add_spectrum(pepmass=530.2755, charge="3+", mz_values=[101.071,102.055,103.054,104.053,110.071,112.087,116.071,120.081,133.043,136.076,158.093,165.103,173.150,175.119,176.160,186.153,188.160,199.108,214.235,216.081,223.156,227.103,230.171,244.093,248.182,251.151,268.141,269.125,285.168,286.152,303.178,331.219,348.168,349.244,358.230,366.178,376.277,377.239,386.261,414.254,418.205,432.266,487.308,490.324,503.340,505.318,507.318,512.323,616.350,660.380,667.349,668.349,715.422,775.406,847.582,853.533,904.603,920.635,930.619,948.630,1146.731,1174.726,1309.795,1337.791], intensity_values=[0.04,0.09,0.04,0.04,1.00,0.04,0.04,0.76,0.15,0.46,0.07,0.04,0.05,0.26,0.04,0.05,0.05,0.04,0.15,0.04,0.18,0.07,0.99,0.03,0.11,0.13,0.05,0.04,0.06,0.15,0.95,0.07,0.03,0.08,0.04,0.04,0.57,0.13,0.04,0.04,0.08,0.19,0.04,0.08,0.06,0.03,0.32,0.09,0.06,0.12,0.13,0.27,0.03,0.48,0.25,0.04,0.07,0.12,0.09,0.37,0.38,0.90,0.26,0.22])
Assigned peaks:
102.055: immonium E
104.053: immonium M
120.081: immonium F
133.043: immonium C(cam)
230.171: intact tag
331.219: b1
376.277: y1
414.254: b2-H2O
432.266: b2
503.340: a3
507.318: y2
660.380: b4
667.349: y3
775.406: b5
Best hit: (tmt)-TTVEDFC(cam)MK(tmt)
How sure: confident
Modified residues: a TMT 6/10/11-plex tag on the N-terminus, carbamidomethylation on C7 and a TMT 6/10/11-plex tag on K9 | Chemical formula: C63[13C]8H115N13[15N]2O21S2 | Error: +0.3 ppm | Explained intensity: 33% | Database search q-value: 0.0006 | Protein: Developmentally-regulated GTP-binding protein 1 (DRG1, Q9Y295) | Neutral mass: 1587.805 Da

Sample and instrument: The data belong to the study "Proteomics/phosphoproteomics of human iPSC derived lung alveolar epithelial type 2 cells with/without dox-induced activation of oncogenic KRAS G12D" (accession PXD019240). Sampled organism(s): Homo sapiens. Sample conditions: strain: iPSC line with NKX2-1 GFP and SFTPC tdTomato reporters; material: iPSC-derived alveolar epithelial type 2 cells; genotype: doxycycline-inducible KRAS G12D in AAVS1; extract: whole proteome; tmt mix: doxycycline vs vehicle. Protease for the digest: trypsin. Which instrument? Q Exactive HF-X. Fragment peaks have been charge-reduced to 1+ wherever their charge could be determined.